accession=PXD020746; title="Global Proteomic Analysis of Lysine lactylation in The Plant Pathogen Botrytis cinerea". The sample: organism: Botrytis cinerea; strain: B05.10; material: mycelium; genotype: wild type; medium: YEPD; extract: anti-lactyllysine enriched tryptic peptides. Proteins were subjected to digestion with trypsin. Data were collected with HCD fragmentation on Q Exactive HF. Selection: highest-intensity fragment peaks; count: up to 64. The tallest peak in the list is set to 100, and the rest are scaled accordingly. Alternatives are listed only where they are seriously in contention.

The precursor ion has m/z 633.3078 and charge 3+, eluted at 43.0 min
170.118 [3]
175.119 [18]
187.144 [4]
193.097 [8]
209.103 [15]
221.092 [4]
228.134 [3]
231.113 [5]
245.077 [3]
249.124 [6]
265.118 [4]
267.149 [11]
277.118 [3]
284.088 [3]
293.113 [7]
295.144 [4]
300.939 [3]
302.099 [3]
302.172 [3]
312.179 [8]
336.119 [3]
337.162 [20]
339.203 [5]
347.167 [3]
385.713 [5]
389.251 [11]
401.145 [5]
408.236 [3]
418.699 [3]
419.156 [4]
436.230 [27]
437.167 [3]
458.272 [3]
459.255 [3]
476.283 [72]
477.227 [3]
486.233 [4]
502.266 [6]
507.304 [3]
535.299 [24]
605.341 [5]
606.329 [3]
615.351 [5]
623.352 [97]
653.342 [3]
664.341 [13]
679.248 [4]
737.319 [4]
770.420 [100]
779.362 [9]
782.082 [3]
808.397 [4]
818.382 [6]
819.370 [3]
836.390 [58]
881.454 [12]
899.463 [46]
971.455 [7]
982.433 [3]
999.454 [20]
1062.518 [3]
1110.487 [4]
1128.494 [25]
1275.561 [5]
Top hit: AHQVVEDGYEFFSK[hydroxyisobutyryl]R
Chance of being right: 0.90
Also possible: n/a
Elemental formula: C86H124N22O27; Monoisotopic mass: 1896.9006 Da; Precursor error: +0.5 ppm; Intensity explained: 91%; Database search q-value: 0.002; Observed mass: 1896.902 Da
Assigned peaks: y1 = 175.119, GY-CO internal = 193.097, b2 = 209.103, GY internal = 221.092, QV internal = 228.134, ED internal = 245.077, EF-CO internal = 249.124, YE-CO internal = 265.118, FF-CO internal = 267.149, EF internal = 277.118, EDG-H2O internal = 284.088, YE internal = 293.113, FF internal = 295.144, EDG internal = 302.099, SK[hydroxyisobutyryl] internal = 302.172, y4²⁺ = 312.179, DGY internal = 336.119, b3 = 337.162, y5²⁺ = 385.713, y2 = 389.251, a4 = 408.236, b8²⁺ = 418.699, b4 = 436.230, y3-H2O = 458.272, y3-NH3 = 459.255, y3 = 476.283, a5 = 507.304, b5 = 535.299, y4-H2O = 605.341, y4-NH3 = 606.329, y4 = 623.352, b6 = 664.341, y5 = 770.420, b7 = 779.362, a8 = 808.397, b8-H2O = 818.382, b8-NH3 = 819.370, b8 = 836.390, y6-H2O = 881.454, y6 = 899.463, a9 = 971.455, b9-NH3 = 982.433, b9 = 999.454, y7 = 1062.518, b10-H2O = 1110.487, b10 = 1128.494, b11 = 1275.561